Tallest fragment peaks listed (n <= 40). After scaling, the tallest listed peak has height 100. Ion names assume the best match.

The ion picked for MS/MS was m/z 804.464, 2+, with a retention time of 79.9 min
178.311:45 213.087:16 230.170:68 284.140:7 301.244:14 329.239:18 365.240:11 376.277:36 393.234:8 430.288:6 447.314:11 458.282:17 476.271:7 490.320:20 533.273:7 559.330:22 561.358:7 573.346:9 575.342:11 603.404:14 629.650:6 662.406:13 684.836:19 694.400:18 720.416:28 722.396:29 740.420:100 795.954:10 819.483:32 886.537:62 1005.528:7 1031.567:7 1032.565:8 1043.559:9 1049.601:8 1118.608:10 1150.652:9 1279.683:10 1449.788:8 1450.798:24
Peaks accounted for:
m/z 230.170: cleaved tag
m/z 886.537: y5
m/z 376.277: y1
m/z 722.396: b4
m/z 559.330: b3
m/z 490.320: y2
m/z 694.400: a4
m/z 329.239: b1
m/z 458.282: b2
m/z 301.244: a1
m/z 603.404: y3
m/z 1279.683: y8
m/z 1118.608: b7
m/z 795.954: p-NH3^2
m/z 1150.652: y7
m/z 1032.565: y6-NH3
m/z 1049.601: y6
m/z 1005.528: b6
m/z 430.288: a2
Matches:
1. [TMT6plex]-VETYPWINK[TMT6plex]	99%
Modified residues: a TMT 6/10/11-plex tag on the N-terminus and a TMT 6/10/11-plex tag on K9 | Elemental formula: C71[13C]8H120N14[15N]2O19 | Calculated monoisotopic mass: 1606.9125 Da | Matched intensity: 50% | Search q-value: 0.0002 | Measured neutral mass: 1606.913 Da
Probable co-eluting peptide: [TMT6plex]-ETLFVPDVSSAGDEATNAK[TMT6plex], charge 3, m/z 803.76; its peaks: y2 447.314, y3 561.358, b3 573.346, y4 662.406, b4 720.416, b5 819.483, b7 1031.567

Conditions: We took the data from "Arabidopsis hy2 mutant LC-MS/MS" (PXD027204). The sample was obtained from Arabidopsis thaliana. The sample: strain: Col-4; material: seedlings; genotype: wild type; medium: half-strength Murashige and Skoog, 1% sucrose, agar; fraction: 5. Protein digestion was performed with trypsin. Spectra were recorded on Orbitrap Fusion Lumos using HCD fragmentation.